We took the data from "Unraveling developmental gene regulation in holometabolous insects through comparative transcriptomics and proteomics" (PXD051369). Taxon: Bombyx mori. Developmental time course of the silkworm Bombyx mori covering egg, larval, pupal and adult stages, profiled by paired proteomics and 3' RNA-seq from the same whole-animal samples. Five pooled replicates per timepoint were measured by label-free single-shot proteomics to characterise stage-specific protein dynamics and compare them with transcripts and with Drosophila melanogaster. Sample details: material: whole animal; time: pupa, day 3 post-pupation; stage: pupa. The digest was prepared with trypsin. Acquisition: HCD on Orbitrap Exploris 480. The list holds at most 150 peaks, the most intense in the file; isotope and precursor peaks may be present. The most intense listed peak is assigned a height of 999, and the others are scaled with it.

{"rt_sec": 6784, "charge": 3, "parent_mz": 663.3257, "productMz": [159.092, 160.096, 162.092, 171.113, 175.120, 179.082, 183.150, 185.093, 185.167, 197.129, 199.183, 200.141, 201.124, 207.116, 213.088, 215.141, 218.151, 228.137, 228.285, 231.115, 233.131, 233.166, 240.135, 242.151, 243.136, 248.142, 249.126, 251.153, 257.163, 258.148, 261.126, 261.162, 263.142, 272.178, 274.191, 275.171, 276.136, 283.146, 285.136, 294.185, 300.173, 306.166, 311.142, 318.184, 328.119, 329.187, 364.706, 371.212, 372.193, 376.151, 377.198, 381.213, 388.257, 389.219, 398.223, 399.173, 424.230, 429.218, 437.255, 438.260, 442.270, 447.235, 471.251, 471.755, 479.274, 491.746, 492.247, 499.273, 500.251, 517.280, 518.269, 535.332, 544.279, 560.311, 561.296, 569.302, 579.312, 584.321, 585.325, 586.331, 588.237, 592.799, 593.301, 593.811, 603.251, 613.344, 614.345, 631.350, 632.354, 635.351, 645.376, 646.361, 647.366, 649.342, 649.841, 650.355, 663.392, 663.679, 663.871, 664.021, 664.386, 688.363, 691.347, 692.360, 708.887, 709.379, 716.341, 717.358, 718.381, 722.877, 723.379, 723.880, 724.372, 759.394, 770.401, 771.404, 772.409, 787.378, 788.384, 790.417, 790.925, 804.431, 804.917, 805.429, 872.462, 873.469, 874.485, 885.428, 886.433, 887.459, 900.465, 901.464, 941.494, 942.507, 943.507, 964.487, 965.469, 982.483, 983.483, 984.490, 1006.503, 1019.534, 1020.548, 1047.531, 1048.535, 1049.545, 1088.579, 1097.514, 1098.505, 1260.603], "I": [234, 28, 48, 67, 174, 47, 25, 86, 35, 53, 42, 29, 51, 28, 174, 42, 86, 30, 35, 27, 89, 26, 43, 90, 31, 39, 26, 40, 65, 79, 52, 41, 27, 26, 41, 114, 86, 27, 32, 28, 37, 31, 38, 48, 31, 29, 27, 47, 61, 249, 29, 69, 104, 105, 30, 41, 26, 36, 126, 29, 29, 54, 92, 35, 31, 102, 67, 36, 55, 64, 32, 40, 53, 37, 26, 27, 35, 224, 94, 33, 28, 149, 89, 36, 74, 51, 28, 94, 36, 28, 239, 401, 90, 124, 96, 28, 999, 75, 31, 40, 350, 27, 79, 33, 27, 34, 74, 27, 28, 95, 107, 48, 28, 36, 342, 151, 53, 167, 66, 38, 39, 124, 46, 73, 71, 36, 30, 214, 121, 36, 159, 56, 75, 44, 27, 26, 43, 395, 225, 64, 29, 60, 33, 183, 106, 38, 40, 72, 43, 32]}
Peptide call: (+42.01)-FKELAPYDPDWFYVR [probable, 85%]
PTMs: acetylation on the N-terminus
Elemental formula: C98H130N20O25
Calculated monoisotopic mass: 1986.9516 Da
Cleavages seen: 12 of 14
Order taken from the database: F1-K2, E3-L4
Peak annotations:
159.092,immonium W
160.096,immonium W 13C
162.092,a1
175.120,y1
257.163,y2-NH3
274.191,y2
300.173,b2-H2O
318.184,b2
364.706,b6^2
376.151,int(PYD)
429.218,b3-H2O
437.255,y3
438.260,y3 13C
442.270,int(KELA)
491.746,y7^2
492.247,y7^2 13C
560.311,b4
584.321,y4
585.325,y4 13C
586.331,y4 13C2
588.237,int(PYDPD)
613.344,b5-H2O
614.345,b5-H2O 13C
631.350,b5
632.354,b5 13C
770.401,y5
771.404,y5 13C
772.409,y5 13C2
885.428,y6
886.433,y6 13C
965.469,y7-NH3
982.483,y7
983.483,y7 13C
984.490,y7 13C2
1006.503,b8
1097.514,y8